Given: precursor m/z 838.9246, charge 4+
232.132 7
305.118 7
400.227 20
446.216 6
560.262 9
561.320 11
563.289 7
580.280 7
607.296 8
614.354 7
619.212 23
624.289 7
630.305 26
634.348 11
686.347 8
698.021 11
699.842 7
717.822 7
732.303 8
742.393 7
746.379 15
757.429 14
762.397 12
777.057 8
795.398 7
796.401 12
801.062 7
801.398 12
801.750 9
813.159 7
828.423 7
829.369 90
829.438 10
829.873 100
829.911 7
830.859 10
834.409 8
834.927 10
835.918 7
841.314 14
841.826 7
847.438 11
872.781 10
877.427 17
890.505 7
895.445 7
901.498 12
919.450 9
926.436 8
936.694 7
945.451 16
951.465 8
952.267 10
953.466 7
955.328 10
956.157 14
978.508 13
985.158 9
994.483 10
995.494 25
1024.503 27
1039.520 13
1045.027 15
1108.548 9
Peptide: NVC(cam)LHLVDAHTHLASYGVVQLFDQPHPQR isolated at M+1
Match confidence: 60%
Next best: NVC(cam)LHLVDAHTHLASYGVVQ(deam)LFDQPHPQR (25%)
Observed mass: 3351.669 Da (M+1 peak)
Peak identities, taking the likeliest candidate:
400.227,y3
634.348,y5
762.397,y6
877.427,y7
1024.503,y8
698.021,y18+++
801.062,y21+++
624.289,b5
951.465,b8
580.280,b10++
834.927,b15++
630.305,b17+++
994.483,b18++
834.409,precursor-NH3++++
801.398,y21+++ M+1

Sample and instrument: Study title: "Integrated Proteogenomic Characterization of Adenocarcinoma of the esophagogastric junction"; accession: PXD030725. Species of origin: Homo sapiens. Proteolytic enzyme: trypsin. The mass spectrometer used for acquisition was autoflex.